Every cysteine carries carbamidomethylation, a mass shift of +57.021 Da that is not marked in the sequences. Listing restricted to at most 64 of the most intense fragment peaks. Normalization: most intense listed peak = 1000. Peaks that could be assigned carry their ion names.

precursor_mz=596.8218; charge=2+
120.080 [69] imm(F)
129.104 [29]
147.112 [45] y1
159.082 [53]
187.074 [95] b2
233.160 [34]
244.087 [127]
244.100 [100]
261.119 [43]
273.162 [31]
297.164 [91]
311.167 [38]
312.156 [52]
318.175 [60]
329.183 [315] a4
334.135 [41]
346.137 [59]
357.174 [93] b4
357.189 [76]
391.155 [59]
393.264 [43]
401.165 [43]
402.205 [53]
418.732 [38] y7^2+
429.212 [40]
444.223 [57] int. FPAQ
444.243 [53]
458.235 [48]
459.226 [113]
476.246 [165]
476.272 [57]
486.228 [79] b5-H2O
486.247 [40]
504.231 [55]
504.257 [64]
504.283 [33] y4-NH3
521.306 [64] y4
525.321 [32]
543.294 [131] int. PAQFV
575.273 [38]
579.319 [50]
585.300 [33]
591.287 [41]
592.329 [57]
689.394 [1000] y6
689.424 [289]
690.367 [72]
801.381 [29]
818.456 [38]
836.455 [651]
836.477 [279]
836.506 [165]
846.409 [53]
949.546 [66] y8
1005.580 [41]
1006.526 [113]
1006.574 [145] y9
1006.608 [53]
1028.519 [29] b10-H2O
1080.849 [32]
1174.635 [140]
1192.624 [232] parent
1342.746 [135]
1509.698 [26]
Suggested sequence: GEGLFPAQFVK [confident, 99%]
Elemental formula: C57H85N13O15
Mass error: +0.2 ppm
Matched intensity: 38%
Cleavages seen: 6 of 10
Protein's organism: Fasciola hepatica
Measured neutral mass: 1191.629 Da

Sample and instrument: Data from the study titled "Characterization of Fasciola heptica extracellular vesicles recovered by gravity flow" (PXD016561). In terms of species, the sample is from Fasciola hepatica. Recorded for this sample: material: extracellular vesicles from excretory-secretory products; time: adult stage, 5 h culture; extract: gravity flow dialysis isolation. The proteins underwent trypsin digestion.